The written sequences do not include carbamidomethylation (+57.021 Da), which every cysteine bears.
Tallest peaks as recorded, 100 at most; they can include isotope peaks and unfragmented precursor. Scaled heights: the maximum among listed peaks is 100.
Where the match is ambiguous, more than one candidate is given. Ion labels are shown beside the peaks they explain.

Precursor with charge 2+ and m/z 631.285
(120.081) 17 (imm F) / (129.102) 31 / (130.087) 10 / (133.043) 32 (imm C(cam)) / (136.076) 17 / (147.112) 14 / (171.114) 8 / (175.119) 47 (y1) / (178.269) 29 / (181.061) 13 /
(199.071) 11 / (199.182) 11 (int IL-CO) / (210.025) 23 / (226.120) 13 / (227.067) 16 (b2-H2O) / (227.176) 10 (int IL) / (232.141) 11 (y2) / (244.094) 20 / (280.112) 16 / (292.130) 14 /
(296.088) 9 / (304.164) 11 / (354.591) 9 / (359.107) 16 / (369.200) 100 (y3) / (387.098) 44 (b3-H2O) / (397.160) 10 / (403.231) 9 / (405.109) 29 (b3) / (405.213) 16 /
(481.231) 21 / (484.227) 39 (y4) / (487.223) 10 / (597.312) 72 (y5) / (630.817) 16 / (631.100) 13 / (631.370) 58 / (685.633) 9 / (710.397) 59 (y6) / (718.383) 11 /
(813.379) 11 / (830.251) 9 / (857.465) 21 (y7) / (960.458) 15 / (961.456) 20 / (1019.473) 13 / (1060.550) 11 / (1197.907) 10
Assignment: EDCFILDHGR
Conf.: 99%
PTMs: only the fixed ones; Formula: C53H80N16O18S; Monoisotopic mass: 1260.5557 Da; Explained intensity: 49%; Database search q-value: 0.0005; Taxon: Mus musculus; Observed mass: 1260.555 Da; Specificity: one end was not made by the enzyme

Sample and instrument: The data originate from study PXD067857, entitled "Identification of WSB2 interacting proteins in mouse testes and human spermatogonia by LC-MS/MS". Species listed for the study: Homo sapiens and Mus musculus. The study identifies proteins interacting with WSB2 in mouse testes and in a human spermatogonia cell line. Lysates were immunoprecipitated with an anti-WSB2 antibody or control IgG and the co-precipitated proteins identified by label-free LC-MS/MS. Sample details: material: testis lysate; treatment: control IgG pull-down. Digest: trypsin. Run on Orbitrap Fusion Lumos. These are deconvoluted peaks, so an ion of higher charge, the precursor included, can appear at its 1+ m/z.